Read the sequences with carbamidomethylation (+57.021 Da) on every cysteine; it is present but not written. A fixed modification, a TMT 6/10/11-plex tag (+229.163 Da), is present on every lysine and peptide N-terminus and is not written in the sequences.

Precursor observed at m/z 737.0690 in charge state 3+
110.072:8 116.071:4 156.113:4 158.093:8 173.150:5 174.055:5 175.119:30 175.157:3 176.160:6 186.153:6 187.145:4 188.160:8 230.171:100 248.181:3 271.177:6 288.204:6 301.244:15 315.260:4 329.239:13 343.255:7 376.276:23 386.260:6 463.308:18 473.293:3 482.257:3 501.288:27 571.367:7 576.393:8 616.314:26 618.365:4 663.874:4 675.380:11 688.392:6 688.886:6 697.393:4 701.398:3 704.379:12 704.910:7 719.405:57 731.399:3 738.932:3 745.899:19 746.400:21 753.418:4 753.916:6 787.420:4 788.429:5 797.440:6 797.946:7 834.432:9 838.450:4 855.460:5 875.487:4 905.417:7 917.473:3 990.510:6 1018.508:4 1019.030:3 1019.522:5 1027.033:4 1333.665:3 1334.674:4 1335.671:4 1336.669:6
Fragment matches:
ion	m/z
y1-NH3	158.093
y1	175.119
tag ion	230.171
y2-NH3	271.177
y2	288.204
a1	301.244
b1	329.239
b2	386.260
a3	473.293
b3	501.288
b4	616.314
b8(2+)	688.392
y7-H2O	701.398
y7	719.405
prec-NH3(3+)	731.399
b9(2+)	745.899
b9(2+)+i	746.400
y11-NH3(2+)	753.418
y11-NH3(2+)+i	753.916
b10-H2O(2+)	787.420
y12(2+)	797.440
y12(2+)+i	797.946
y8	834.432
b6	905.417
b13-NH3(2+)	917.473
a7	990.510
b7	1018.508
Proposed peptide: VGDDAW[Dioxidation]IKDTTGTALR
Match probability: 0.90
Modified residues: dioxidation on W6
Molecular formula: C90[13C]8H159N23[15N]2O32
Species: Mus musculus
Order not shown by the fragments: A5-W6, T10-A14

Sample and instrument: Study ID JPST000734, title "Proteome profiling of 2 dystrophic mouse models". Taxon: Mus musculus. Experimental condition: strain: C57BL/6 background; material: tibialis anterior muscle; health: mixed: healthy and Duchenne muscular dystrophy models; time: 16 weeks of age; multiplexed genotypes: wild type, mdx, mdx52 (3 mice each); fraction: IEF fraction 29. Enzymatic digestion was performed using trypsin. Peptides were fragmented with HCD and the spectra were recorded on Q Exactive.